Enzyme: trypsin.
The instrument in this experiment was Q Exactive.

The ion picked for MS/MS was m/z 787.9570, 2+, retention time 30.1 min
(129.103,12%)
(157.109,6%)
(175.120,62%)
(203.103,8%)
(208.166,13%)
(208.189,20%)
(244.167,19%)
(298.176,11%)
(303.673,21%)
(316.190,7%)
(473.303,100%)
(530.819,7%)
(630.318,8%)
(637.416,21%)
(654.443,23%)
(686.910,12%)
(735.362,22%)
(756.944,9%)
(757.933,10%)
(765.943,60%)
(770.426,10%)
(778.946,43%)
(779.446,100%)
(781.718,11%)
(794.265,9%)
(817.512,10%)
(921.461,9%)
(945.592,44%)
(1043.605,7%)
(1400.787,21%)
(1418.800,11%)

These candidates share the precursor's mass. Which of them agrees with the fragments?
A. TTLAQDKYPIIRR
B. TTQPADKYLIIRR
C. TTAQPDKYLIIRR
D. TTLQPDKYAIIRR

The answer is TTLAQDKYPIIRR, option A. Counting the matched b and y ions gives 12 for A, 4 for B, 4 for C and 5 for D.

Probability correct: 0.99
Peaks accounted for: 157.109: y1-H2O | 175.120: y1 | 203.103: b2 | 298.176: b3-H2O | 316.190: b3 | 473.303: y7++ | 530.819: y8++ | 630.318: b6 | 637.416: y5-NH3 | 654.443: y5 | 686.910: y11++ | 778.946: precursor-H2O++ | 779.446: precursor-NH3++ | 817.512: y6 | 921.461: b8 | 945.592: y7 | 1043.605: y8-NH3 | 1400.787: b12